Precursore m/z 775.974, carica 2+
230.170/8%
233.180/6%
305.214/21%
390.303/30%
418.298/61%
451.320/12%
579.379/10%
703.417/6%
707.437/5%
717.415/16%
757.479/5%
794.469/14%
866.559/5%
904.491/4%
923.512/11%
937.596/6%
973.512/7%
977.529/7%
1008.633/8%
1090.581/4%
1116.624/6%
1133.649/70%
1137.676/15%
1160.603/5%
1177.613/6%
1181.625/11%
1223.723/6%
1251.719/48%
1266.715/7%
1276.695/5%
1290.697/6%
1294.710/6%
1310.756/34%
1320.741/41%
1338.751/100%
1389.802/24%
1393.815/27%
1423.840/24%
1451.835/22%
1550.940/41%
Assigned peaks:
451.320 → y1 +K(tmtpro)
579.379 → y2 +Q
707.437 → y3 +Q
794.469 → y4 +S
923.512 → y5 +E
1133.649 → y7 +PI
418.298 → b1 +(tmtpro)-I
757.479 → b4 +PIE
1116.624 → y7-NH3
390.303 → a1
1550.940 → precursor
305.214 → whole tag
Likeliest peptide: (tmtpro)-IPIESQQK(tmtpro) [high, 99%]
Calculated mass: 1549.9325 Da
Precursor neutral mass: 1549.933 Da
Residues the ladder does not order: P2-I3

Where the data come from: organism=Rattus norvegicus. Recorded for this sample: material: hippocampus; time: aged (70 weeks old at start); tmt mix: ethanol gavage and water gavage rats; fraction: 7. Proteolysis: trypsin. Instrument | Q Exactive HF.